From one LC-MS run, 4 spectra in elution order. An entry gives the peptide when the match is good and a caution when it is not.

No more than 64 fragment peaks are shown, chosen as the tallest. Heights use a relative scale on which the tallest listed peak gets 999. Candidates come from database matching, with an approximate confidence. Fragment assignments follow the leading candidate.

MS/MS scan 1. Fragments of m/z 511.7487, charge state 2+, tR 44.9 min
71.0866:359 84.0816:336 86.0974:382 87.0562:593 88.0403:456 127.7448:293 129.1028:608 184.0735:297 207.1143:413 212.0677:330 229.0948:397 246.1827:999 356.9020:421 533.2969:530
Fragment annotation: 246.1827 = y2, 129.1028 = y1-H2O, 87.0562 = a1, 533.2969 = y5, 88.0403 = immonium D, 229.0948 = b2, 84.0816 = immonium K-NH3, 212.0677 = b2-NH3
Candidate: NNNFTADVK, leaning

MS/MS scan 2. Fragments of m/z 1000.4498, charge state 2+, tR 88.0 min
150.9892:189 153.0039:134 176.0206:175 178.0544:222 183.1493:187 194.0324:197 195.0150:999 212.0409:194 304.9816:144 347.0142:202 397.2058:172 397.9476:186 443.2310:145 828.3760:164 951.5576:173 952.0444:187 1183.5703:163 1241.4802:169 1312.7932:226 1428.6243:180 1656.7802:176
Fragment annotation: nothing assigned
Candidate: none found

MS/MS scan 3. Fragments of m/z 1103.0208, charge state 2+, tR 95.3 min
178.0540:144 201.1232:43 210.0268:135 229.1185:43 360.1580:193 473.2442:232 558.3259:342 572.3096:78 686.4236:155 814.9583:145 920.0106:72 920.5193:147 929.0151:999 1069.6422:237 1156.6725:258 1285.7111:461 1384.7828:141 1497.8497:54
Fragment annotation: nothing assigned
Candidate: not identified

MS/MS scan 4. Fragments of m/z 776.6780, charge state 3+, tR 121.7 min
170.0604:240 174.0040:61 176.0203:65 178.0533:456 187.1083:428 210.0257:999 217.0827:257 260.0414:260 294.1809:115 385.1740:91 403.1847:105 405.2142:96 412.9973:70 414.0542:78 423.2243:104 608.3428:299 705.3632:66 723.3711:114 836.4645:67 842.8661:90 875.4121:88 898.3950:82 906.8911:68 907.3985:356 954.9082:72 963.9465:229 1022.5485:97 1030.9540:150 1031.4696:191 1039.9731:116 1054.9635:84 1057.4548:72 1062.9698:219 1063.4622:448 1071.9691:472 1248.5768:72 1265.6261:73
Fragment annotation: nothing assigned
Candidate: none found

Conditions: Sample source (organism): Arabidopsis thaliana. Conditions of this sample: material: purified mitochondria from flowers; dose: 100 mM KCl. Proteolytic enzyme: trypsin. Measurements were performed with Q Exactive as the instrument.